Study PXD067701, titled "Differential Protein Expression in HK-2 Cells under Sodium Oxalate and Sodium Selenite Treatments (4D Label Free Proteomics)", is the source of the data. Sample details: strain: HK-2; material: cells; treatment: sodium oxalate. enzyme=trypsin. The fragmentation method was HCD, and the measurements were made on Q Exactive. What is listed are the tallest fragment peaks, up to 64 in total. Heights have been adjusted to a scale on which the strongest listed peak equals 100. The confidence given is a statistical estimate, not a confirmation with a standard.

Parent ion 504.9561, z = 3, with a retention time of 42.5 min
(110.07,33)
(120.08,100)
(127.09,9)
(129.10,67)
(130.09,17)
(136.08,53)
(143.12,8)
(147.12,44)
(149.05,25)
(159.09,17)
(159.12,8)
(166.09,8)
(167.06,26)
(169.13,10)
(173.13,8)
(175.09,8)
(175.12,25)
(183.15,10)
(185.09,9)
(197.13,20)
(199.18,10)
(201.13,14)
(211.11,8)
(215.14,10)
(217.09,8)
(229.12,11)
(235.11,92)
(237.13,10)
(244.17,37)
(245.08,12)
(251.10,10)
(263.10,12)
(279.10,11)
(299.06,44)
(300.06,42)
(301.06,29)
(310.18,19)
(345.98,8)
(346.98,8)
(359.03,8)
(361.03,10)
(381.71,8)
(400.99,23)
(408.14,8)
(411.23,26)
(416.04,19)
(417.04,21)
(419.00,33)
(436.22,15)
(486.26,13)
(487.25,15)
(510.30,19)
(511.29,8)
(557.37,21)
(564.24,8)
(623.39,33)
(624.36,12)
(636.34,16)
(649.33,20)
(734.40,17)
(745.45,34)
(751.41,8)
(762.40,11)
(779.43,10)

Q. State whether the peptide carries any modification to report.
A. No modifications to list.

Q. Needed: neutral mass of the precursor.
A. It comes to 1511.846 Da, via (m/z − 1.00728) × 3.

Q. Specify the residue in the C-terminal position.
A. K (lysine).

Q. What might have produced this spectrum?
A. IKDYELQLVTYK, probability 99%

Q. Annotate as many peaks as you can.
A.
129.10  y1-H2O
130.09  y1-NH3
136.08  imm. Y
147.12  y1
310.18  y2
381.71  b6 2+
411.23  y3
510.30  y4
623.39  y5
636.34  y10 2+
649.33  b5
762.40  b6

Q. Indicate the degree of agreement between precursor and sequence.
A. Calculated m/z 504.9485 implies an error of +15.1 ppm.

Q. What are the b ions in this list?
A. b5 and b6.

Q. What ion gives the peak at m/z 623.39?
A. The identity of the m/z 623.39 peak is y5: the last 5 residues (LVTYK), charge 1+.